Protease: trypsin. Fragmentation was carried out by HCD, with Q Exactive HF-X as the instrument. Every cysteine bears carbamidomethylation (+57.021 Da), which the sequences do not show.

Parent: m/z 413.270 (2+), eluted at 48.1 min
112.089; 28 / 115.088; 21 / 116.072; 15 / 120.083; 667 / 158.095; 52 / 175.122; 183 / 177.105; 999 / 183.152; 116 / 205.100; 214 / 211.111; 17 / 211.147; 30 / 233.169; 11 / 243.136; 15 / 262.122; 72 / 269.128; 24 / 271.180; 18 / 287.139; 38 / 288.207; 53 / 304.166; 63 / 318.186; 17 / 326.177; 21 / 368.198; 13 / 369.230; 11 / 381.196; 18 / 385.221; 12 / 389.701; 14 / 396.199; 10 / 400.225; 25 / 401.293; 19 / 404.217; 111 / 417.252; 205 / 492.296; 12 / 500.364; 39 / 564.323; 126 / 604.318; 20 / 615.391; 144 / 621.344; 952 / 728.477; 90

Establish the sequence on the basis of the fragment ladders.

Since the precursor at m/z 413.270 has charge 2+, its neutral mass is 824.525 Da.

y ions in order from the C-terminus, measured from water plus a proton (19.018):
y1 175.122: +156.104 = R
y2 288.207: +113.085 = L/I
y3 401.293: +113.086 = L/I
y4 500.364: +99.071 = V
y5 615.391: +115.027 = D
y6 728.477: +113.086 = L/I
From the last y ion to the whole peptide (MH+): 97.06 = P

From the N-terminus, the b series, with one proton (1.007) as its origin:
b2 211.147: +210.140 = perhaps L/I + P (order unknown)
b3 326.177: +115.030 = D

Spectrum assigned to PLDVLIR (calc. 824.512 Da). The masses do not tell L from I, so that choice is not read from the ladders.

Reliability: very strong
Fragment assignments: y1 = 175.122 | y2 = 288.207 | y3 = 401.293 | y4 = 500.364 | y5 = 615.391 | y6 = 728.477 | b2 = 211.147 | b3 = 326.177 | y1-NH3 = 158.095 | y2-NH3 = 271.180 | a2 = 183.152 | imm(R-NH3) = 112.089